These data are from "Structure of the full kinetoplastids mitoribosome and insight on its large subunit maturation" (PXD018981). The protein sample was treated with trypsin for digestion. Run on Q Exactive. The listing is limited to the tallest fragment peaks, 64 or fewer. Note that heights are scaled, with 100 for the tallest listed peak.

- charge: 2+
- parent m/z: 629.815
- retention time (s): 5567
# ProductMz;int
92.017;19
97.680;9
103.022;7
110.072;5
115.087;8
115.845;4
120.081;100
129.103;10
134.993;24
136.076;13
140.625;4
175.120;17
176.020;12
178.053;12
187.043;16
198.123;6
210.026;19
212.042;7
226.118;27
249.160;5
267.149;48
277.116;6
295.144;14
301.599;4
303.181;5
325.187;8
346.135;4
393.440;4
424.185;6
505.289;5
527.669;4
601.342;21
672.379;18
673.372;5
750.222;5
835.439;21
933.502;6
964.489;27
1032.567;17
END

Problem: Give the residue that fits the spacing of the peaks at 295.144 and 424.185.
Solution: With a residue mass of 129.043, glutamate (E) matches the gap of 129.041.

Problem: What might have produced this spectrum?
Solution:
- FFEYAGQIQR, 99%

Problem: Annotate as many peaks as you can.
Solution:
- y1, 175.120
- y2, 303.181
- y5, 601.342
- y6, 672.379
- y7, 835.439
- y8, 964.489
- b2, 295.144
- b3, 424.185
- a2, 267.149
- internal FE, 277.116
- imm(F), 120.081
- imm(Y), 136.076